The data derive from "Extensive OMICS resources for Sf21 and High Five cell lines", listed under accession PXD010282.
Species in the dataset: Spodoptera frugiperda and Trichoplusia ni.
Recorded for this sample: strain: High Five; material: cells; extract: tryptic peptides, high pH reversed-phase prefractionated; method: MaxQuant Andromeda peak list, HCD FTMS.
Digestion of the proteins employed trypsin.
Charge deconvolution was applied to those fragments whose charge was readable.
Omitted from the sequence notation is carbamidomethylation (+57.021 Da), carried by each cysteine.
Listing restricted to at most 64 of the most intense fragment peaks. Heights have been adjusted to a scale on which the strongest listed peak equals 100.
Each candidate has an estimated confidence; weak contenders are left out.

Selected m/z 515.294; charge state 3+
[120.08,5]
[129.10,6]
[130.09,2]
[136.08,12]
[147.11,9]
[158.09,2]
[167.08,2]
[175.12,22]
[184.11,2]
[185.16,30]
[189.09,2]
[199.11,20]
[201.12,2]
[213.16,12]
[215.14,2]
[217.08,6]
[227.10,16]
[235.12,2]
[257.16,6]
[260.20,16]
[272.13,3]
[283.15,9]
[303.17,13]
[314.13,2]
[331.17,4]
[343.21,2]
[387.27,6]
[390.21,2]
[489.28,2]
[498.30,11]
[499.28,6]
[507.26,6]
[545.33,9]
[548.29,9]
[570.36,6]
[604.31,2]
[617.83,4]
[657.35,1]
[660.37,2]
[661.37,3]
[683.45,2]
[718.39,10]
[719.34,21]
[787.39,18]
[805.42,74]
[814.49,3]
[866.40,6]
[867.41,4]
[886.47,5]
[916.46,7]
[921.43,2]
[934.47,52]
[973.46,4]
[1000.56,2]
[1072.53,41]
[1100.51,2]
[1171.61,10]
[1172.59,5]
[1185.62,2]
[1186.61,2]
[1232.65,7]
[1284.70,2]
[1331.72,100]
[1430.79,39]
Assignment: IVVSRSEIDLGDIK [99%]
Theoretical neutral mass: 1542.8617 Da
Intensity explained: 33%
Backbone bonds with an ion: 6 of 13
Order not shown by the fragments: S4-D9, L10-D12
Ion assignments:
  147.11 y1
  260.20 y2
  545.33 y5
  1232.65 y11
  1331.72 y12
  1430.79 y13
  213.16 b2
  129.10 y1-18
  130.09 y1-17
  185.16 a2
  343.21 int. VSR